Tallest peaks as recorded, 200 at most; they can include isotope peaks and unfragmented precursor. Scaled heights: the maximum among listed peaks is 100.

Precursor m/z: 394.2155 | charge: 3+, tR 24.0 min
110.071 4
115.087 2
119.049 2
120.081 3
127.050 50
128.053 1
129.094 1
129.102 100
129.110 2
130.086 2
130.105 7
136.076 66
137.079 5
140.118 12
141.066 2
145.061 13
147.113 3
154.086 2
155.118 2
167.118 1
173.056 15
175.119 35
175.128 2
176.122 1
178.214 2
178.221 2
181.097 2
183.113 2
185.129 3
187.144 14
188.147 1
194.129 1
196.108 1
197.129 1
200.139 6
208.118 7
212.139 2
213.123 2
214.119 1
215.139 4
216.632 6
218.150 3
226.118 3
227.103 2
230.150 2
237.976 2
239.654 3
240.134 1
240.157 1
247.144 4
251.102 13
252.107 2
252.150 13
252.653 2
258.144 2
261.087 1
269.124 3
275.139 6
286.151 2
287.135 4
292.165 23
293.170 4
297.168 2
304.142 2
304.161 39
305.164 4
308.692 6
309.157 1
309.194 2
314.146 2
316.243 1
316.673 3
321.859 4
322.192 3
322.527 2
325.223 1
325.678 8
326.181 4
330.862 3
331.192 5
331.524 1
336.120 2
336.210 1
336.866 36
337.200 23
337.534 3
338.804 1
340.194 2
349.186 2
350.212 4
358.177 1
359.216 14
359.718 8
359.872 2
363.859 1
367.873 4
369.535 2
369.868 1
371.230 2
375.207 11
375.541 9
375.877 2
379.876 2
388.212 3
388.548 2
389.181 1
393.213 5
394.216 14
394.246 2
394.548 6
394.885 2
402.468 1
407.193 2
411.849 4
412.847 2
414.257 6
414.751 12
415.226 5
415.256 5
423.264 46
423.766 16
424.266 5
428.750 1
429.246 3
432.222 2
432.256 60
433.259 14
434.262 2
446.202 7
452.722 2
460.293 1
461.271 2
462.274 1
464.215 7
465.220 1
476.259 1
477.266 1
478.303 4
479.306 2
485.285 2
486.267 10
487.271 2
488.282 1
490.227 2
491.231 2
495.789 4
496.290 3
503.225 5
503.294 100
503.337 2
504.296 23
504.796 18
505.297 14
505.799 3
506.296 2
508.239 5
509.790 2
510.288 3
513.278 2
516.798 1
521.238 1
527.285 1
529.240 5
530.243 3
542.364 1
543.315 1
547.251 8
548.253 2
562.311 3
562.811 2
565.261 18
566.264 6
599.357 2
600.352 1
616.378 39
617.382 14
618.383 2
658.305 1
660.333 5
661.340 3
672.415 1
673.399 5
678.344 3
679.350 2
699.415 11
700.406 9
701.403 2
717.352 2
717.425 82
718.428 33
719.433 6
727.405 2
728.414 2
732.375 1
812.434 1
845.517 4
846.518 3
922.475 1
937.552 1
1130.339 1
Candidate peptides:
1) GDYKTIAKER (0.99)
Molecular formula: C51H85N15O17
Error: -0.1 ppm
Bond coverage: 9 of 9
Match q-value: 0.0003
Protein match: Endophilin-B1 (SH3GLB1, Q9Y371)
Position in protein: 153-162
Organism: Homo sapiens
Order not fixed by the main ion series: none
Matched peaks:
y1	175.119
y2	304.161
y3	432.256
y3++	216.632
y4	503.294
y4++	252.150
y5	616.378
y5++	308.692
y6	717.425
y6++	359.216
y7	845.517
y7++	423.264
y8+++	336.866
y9++	562.311
y9+++	375.207
b2	173.056
b3	336.120
b4	464.215
b5	565.261
b6	678.344
y2-H2O	286.151
y2-NH3	287.135
y3-NH3	415.226
y3-NH3++	208.118
y4-H2O	485.285
y4-NH3	486.267
y5-NH3	599.357
y6-H2O	699.415
y6-NH3	700.406
y6-H2O++	350.212
y7-H2O++	414.257
y7-NH3++	414.751
y8-H2O++	495.789
b4-H2O	446.202
b5-H2O	547.251
b6-H2O	660.333
a2	145.061
precursor-H2O+++	388.212
precursor+++	394.216
int(IA)	185.129
int(TI-CO)	187.144
int(TI-H2O)	197.129
int(AK)	200.139
int(KT-H2O)	212.139
int(TI)	215.139
int(KT)	230.150
int(KE-H2O)	240.134
int(KE)	258.144
int(YK)	292.165
int(YKT)	393.213
int(DYK)	407.193
int(YKTI)	506.296
int(DYKT)	508.239
imm(Y)	136.076
imm(Y) M+1	137.079
y1 M+1	176.122
int(TI-CO) M+1	188.147
y4++ M+1	252.653
int(YK) M+1	293.170
y2 M+1	305.164
y5++ M+1	309.194
y8+++ M+1	337.200
y8+++ M+2	337.534
y6++ M+1	359.718
y9+++ M+1	375.541
y9+++ M+2	375.877
precursor-H2O+++ M+1	388.548
precursor+++ M+1	394.548
precursor+++ M+2	394.885
y7-NH3++ M+1	415.256
y7++ M+1	423.766
y7++ M+2	424.266
y3 M+1	433.259
y3 M+2	434.262
b4 M+1	465.220
y4-NH3 M+1	487.271
y8-H2O++ M+1	496.290
y4 M+1	504.296
y4 M+2	505.297
b5-H2O M+1	548.253
y9++ M+1	562.811
b5 M+1	566.264
y5 M+1	617.382
y5 M+2	618.383
b6-H2O M+1	661.340
b6 M+1	679.350
y6-NH3 M+1	701.403
y6 M+1	718.428
y6 M+2	719.433
y7 M+1	846.518

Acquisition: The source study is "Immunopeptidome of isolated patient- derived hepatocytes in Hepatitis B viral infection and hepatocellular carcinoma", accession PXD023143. Organism(s): Homo sapiens. Sample details: extract: HLA-I bound peptides (immunoprecipitation). Undigested sample; no protease applied. Spectra from Orbitrap Fusion Lumos, fragmentation method HCD.